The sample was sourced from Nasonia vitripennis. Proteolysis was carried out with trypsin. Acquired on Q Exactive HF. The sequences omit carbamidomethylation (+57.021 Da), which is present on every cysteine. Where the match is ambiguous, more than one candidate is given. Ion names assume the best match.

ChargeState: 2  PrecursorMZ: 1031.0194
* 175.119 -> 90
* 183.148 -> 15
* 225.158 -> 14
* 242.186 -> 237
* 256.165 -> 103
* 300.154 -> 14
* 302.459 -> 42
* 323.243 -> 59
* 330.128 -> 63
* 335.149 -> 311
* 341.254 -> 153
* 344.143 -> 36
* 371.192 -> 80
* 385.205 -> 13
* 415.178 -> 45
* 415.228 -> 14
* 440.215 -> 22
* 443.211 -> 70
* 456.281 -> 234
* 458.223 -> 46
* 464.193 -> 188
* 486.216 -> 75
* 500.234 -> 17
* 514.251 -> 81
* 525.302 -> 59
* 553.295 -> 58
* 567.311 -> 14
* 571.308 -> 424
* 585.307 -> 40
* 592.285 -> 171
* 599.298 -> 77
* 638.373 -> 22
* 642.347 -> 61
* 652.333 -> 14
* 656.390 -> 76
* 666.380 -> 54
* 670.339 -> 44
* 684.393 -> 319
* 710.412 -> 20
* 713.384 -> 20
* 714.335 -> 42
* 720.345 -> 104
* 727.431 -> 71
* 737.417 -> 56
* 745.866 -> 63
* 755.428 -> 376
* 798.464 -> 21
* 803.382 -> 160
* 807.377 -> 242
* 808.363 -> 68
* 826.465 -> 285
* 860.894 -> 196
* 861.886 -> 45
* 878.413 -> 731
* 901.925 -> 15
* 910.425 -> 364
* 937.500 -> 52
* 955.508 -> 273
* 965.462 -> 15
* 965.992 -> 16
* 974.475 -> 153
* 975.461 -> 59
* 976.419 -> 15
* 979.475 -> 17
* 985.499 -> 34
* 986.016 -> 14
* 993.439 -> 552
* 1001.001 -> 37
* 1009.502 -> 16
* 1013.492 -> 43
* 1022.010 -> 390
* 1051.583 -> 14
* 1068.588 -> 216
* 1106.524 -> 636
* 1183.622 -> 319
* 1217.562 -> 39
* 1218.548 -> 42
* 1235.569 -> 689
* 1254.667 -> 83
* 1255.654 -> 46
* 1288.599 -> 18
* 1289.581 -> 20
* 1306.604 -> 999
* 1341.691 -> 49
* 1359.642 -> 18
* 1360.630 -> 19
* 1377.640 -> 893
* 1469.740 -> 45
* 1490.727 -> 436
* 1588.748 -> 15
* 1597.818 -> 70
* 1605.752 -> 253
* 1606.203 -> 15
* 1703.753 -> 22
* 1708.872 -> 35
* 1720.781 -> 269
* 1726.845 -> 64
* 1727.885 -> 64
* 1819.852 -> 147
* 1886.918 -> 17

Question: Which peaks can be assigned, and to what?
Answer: [(175.12, "y1"), (335.15, "y2"), (464.19, "y3"), (592.29, "y4"), (720.35, "y5"), (807.38, "y6"), (878.41, "y7"), (993.44, "y8"), (1106.52, "y9"), (1235.57, "y10"), (1306.60, "y11"), (1377.64, "y12"), (1490.73, "y13"), (745.87, "y13²⁺"), (1605.75, "y14"), (803.38, "y14²⁺"), (1720.78, "y15"), (860.89, "y15²⁺"), (1819.85, "y16"), (910.43, "y16²⁺"), (974.48, "y17²⁺"), (242.19, "b2"), (341.25, "b3"), (456.28, "b4"), (571.31, "b5"), (684.39, "b6"), (755.43, "b7"), (826.47, "b8"), (955.51, "b9"), (1068.59, "b10"), (1183.62, "b11"), (1254.67, "b12"), (1341.69, "b13"), (1469.74, "b14"), (1886.92, "b17"), (976.42, "y8-NH3"), (1217.56, "y10-H2O"), (1218.55, "y10-NH3"), (1288.60, "y11-H2O"), (1289.58, "y11-NH3"), (1359.64, "y12-H2O"), (1703.75, "y15-NH3"), (965.46, "y17-H2O²⁺"), (225.16, "b2-NH3"), (323.24, "b3-H2O"), (553.30, "b5-H2O"), (666.38, "b6-H2O"), (737.42, "b7-H2O"), (937.50, "b9-H2O"), (1708.87, "b16-H2O"), (727.43, "a7"), (1022.01, "precursor-H2O²⁺"), (256.17, "internal LAA"), (300.15, "internal DLA"), (330.13, "internal VDD"), (344.14, "internal DDL"), (371.19, "internal DLAA"), (385.21, "internal LAAE"), (415.23, "internal ASQK"), (443.21, "internal VDDL"), (458.22, "internal KVDD")]

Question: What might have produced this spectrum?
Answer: LKVDDLAAELDASQKECR
Posterior probability: 0.99

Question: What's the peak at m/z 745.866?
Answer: Peak m/z 745.866 -> y13²⁺: the last 13 residues (LAAELDASQKECR), charge 2+.

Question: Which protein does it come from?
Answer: Myosin heavy chain, muscle (A0A7M7PYU5), residues 1517 to 1534; the same sequence is also encoded elsewhere (other genes: 29).